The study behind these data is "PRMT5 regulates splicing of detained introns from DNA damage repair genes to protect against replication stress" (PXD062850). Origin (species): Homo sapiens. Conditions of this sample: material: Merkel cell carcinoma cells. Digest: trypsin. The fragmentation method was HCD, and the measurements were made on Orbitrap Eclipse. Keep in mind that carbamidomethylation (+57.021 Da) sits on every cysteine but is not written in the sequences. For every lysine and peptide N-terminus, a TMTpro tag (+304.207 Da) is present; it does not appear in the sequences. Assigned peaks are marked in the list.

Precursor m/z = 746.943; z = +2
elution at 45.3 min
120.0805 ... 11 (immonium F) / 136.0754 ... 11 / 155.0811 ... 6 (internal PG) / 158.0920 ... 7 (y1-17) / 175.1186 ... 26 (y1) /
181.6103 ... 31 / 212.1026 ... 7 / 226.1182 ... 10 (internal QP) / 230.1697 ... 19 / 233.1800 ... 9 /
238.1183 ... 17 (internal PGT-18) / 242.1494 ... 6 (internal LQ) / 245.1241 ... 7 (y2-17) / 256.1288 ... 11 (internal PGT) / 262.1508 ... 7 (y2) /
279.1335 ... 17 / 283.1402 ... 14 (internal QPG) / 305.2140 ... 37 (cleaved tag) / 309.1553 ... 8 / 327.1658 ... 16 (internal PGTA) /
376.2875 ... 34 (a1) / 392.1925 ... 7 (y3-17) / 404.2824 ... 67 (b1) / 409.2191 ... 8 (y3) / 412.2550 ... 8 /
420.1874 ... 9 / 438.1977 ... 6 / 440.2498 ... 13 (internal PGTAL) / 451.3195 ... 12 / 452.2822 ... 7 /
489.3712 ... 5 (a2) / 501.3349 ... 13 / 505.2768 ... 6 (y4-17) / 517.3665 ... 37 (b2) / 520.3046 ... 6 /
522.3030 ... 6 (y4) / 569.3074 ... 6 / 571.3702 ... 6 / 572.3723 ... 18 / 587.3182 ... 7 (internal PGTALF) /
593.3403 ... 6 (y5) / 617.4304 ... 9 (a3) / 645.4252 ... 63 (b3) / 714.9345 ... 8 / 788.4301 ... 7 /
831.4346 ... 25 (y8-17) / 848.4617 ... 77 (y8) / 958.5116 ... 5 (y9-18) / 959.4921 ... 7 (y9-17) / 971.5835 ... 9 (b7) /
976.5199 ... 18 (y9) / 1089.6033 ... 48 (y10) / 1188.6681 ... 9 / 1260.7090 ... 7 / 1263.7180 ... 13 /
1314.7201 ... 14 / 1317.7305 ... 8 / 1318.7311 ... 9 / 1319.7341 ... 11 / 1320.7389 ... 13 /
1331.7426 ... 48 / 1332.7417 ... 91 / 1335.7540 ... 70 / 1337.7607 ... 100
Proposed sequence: VLQPGTALFSR (confidence 99%)
PTMs: only the fixed ones
Theoretical neutral mass: 1491.8734 Da
Intensity explained: 51%
Bond coverage: 8 of 10
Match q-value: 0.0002
Precursor neutral mass: 1491.871 Da